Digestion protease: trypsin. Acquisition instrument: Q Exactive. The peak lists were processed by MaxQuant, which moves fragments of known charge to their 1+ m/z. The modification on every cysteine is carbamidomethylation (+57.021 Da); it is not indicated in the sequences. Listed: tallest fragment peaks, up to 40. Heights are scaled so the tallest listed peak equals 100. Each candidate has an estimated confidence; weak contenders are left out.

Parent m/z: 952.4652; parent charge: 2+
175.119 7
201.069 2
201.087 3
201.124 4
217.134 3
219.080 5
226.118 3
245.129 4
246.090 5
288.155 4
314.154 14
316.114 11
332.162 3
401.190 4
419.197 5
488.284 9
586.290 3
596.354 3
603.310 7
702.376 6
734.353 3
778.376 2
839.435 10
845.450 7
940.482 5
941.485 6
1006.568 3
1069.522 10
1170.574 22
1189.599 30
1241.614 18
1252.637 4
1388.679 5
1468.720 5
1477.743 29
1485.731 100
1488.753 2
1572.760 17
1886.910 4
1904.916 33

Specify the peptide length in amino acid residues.
17 residues in total.

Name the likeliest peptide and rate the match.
{"MSLSPFATETHVDEALR": 0.99}

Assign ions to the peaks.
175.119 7 y1
201.069 2 b2-H2O
201.087 3 int(EA)
201.124 4 int(SL)
217.134 3 int(PF-CO)
219.080 5 b2
226.118 3 unknown
245.129 4 int(PF)
246.090 5 unknown
288.155 4 int(SLS)
314.154 14 b3-H2O
316.114 11 int(DEA)
332.162 3 b3
401.190 4 unknown
419.197 5 b4
488.284 9 y4
586.290 3 unknown
596.354 3 unknown
603.310 7 y5
702.376 6 y6
734.353 3 b7
778.376 2 y14-NH3(2+)
839.435 10 y7
845.450 7 unknown
940.482 5 y8
941.485 6 y8+i
1006.568 3 unknown
1069.522 10 y9
1170.574 22 y10
1189.599 30 unknown
1241.614 18 y11
1252.637 4 unknown
1388.679 5 y12
1468.720 5 unknown
1477.743 29 unknown
1485.731 100 y13
1488.753 2 unknown
1572.760 17 y14
1886.910 4 unknown
1904.916 33 unknown